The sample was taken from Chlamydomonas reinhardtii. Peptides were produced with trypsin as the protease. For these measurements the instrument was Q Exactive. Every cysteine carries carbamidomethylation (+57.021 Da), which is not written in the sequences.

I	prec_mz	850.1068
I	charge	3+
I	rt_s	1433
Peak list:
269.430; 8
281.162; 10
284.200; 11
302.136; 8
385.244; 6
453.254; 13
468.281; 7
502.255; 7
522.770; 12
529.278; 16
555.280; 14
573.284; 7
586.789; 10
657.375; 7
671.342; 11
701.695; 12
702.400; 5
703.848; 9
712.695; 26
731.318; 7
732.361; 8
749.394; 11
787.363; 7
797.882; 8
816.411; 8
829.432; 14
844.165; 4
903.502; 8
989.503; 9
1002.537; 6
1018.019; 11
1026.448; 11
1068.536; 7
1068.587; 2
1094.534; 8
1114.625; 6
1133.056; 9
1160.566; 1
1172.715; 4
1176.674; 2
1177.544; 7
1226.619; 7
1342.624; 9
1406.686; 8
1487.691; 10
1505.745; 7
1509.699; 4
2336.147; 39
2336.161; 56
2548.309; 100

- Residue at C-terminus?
  Lysine (K)

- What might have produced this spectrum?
  VLAETGGSTKVVAYDQIDKAPEEK
Confidence in the match: 99%

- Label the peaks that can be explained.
  2548.309 precursor | 2336.161 y22 | 529.278 y9++ | 555.280 y5-H2O | 284.200 b3 | 1018.019 y19++ | 586.789 y10++ | 703.848 y12++ | 989.503 y18++ | 1133.056 y21++ | 302.136 int(AET) | 816.411 b9 | 1406.686 y12 | 573.284 y5 | 1505.745 y13 | 1068.536 y20++ | 502.255 y4

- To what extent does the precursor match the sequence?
  The error is -3.2 ppm relative to the theoretical m/z of 850.1095.